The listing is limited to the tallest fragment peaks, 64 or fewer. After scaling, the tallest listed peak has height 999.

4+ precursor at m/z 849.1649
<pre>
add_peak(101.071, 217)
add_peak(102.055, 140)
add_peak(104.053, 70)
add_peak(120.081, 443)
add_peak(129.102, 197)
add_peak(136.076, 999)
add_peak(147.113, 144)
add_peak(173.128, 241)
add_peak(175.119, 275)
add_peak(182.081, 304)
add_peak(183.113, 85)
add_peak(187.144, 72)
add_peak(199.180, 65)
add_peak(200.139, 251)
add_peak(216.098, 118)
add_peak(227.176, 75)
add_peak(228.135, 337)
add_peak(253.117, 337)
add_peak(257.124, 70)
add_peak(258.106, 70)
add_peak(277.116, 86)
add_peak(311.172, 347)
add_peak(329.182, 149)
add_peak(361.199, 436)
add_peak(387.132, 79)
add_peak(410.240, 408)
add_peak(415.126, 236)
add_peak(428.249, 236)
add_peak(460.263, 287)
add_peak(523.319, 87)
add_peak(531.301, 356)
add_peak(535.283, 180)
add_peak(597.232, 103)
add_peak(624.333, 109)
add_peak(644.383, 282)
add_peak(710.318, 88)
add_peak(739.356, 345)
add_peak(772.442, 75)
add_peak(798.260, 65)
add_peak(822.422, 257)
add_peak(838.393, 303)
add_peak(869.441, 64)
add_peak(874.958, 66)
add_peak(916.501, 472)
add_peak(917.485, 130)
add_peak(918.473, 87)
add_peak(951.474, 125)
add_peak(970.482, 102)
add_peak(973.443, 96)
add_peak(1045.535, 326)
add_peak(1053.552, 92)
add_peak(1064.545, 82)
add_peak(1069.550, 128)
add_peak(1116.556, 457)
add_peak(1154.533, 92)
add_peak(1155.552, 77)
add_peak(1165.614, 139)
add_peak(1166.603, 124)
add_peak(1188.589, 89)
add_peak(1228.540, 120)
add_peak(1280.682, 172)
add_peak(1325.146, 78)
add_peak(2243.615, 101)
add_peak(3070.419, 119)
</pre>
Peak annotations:
y1 +R 175.119
y2 +W 361.199
y3 +V 460.263
y4 +A 531.301
y5 +L 644.383
y6 +Q 772.442
y8 +GS 916.501
y9 +E 1045.535
y10 +A 1116.556
b3 +SLQ 329.182
b9 970.482
b10 +V 1069.550
y21-NH3²⁺ 1154.533
b2-H2O 183.113
b3-H2O 311.172
b11-NH3 1165.614
a2 173.128
int(AEG) 258.106
int(ITNV) 428.249
immonium Q 101.071
immonium E 102.055
immonium M 104.053
immonium Y 136.076
Peptide: SLQQQGITNVLVDGM(+15.99)DYAEQAAEGSQLAVWR
Match confidence: 0.90
Modified residues: oxidation on M15 | Molecular formula: C145H229N41O51S | Calculated mass: 3392.6307 Da | Mass error: -0.1 ppm | Share of listed intensity explained: 48% | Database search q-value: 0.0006 | From protein: Cytosol aminopeptidase (S-Lap7, Q500X4) | Position in protein: 136-166 | Taxon: Drosophila melanogaster | Order taken from the database: S1-Q3, Q4-N9, L11-A21, G24-S25

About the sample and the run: The biological material was derived from Drosophila melanogaster. Recorded for this sample: strain: w1118; material: sperm from seminal vesicles; time: 7 days old; medium: cornmeal medium. Enzyme used for proteolysis: trypsin. Mass spectrometer used: Q Exactive.